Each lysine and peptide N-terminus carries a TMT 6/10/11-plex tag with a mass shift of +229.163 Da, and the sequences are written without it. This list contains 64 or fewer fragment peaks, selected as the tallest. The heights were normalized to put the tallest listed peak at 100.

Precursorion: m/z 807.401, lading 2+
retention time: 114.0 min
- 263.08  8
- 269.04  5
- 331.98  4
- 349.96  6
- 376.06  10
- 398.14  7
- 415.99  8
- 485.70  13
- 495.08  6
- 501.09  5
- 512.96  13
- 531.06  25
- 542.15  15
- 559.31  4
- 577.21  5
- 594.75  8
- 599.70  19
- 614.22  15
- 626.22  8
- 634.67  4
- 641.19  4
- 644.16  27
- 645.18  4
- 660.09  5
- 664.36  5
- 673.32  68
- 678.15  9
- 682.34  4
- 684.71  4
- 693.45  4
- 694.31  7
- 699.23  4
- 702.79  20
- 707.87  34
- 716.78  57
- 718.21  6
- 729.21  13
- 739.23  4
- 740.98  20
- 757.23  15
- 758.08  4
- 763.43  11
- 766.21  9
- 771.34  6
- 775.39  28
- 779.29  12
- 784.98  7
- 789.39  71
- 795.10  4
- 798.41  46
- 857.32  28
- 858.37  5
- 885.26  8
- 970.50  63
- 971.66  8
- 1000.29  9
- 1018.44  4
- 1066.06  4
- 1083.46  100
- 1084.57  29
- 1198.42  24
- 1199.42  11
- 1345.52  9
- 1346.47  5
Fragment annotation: 269.04 y2+ +SY, 415.99 y3+ +M(ox), 531.06 y4+ +D, 644.16 y5+ +L, 757.23 y6+ +L, 885.26 y7+ +Q, 1000.29 y8+ +D, 501.09 b3+ +GVD, 614.22 b4+ +L, 729.21 b5+ +D, 857.32 b6+ +Q, 970.50 b7+ +L, 1083.46 b8+ +L, 1198.42 b9+ +D, 1345.52 b10+ +M(ox), 512.96 y4-H2O+, 626.22 y5-H2O+, 739.23 y6-H2O+, 798.41 precursor-H2O++, 645.18 y5+ 13C, 758.08 y6+ 13C, 858.37 b6+ 13C, 971.66 b7+ 13C, 1084.57 b8+ 13C, 1199.42 b9+ 13C, 1346.47 b10+ 13C
Peptide: GVDLDQLLDM(ox)SY
Confidence: high
PTMs: oxidation on M10; Elemental formula: C67[13C]4H113N14[15N]O25S; Theoretical neutral mass: 1612.7857 Da; Bonds covered: 8 of 11; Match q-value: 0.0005; From protein: Small ribosomal subunit protein uS19 (RPS15, P62841); Measured neutral mass: 1612.787 Da

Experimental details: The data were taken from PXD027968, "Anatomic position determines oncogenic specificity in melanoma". Source organism: Homo sapiens. The study asks why CRKL amplification drives acral melanoma and identifies CRKL interaction partners by immunoprecipitation mass spectrometry. A melanoma cell line overexpressing V5-tagged CRKL was compared with one overexpressing untagged CRKL, with anti-V5 pull-downs in replicates combined into one TMT11-plex set. Experimental condition: strain: WM3918; material: melanoma cells; genotype: CRKL overexpression; extract: anti-V5 immunoprecipitation; multiplexed groups: V5-tagged CRKL bait (6 replicates) and untagged CRKL control (5 replicates). The proteins underwent trypsin digestion. Recorded with CID fragmentation (instrument: Orbitrap Fusion Lumos). The fragment scans are low resolution (about ±0.5 m/z).